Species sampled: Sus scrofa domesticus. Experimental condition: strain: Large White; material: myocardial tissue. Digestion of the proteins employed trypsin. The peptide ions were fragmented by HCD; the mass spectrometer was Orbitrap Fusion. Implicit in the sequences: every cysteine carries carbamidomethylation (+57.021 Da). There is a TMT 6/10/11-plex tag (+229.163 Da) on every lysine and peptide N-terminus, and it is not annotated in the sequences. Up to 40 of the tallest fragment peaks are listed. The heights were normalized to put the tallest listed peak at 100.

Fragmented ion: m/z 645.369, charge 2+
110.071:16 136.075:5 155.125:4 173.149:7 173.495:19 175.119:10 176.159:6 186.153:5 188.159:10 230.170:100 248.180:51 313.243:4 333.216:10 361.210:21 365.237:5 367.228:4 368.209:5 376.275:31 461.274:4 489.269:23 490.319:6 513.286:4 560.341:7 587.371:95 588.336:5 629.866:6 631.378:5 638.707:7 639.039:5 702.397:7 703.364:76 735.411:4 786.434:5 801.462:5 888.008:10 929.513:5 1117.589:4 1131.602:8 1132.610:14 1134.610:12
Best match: MQVDPNK
Chance of being right: 99%
Chemical formula: C50[13C]8H98N12[15N]2O16S; Backbone bonds with an ion: 6 of 6; Residues the ladder does not order: none
Fragment ions: 230.170 = tag ion; 587.371 = y3; 703.364 = b4; 376.275 = y1; 489.269 = b2; 361.210 = b1; 333.216 = a1; 560.341 = a3; 702.397 = y4; 490.319 = y2; 801.462 = y5; 588.336 = b3; 461.274 = a2